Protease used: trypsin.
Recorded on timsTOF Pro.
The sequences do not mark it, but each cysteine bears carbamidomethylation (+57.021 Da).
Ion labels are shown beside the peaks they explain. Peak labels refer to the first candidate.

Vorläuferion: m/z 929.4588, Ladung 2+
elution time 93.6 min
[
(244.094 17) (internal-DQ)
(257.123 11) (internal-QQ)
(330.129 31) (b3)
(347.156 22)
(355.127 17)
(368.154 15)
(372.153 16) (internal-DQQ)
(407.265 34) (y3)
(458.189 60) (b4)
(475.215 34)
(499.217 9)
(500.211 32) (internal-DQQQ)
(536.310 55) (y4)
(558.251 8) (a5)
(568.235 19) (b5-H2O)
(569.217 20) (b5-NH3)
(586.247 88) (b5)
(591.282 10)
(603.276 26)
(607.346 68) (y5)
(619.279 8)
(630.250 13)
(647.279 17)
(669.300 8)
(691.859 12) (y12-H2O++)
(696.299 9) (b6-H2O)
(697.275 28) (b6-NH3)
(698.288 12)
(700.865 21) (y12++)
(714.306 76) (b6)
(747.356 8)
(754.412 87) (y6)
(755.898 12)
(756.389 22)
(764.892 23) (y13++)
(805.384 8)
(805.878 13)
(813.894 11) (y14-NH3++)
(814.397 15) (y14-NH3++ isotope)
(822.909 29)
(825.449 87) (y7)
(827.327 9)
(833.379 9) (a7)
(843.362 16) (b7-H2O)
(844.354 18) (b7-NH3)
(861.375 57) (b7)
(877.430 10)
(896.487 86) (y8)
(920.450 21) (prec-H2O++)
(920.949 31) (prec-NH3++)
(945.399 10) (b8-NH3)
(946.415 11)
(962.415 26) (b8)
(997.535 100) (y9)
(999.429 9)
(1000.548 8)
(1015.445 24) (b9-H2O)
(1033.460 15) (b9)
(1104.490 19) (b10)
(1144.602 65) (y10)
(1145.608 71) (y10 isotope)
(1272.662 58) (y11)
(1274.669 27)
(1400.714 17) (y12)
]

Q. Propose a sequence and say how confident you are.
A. DVDQQQFTAAFAEFLK (very strong, 99%)

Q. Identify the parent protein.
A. Small ribosomal subunit protein eS19 (BJG266_LOCUS12226, A0A815A680, Adineta steineri), residues 11 to 26.

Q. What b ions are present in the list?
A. b3, b4, b5, b6, b7, b8, b9 and b10.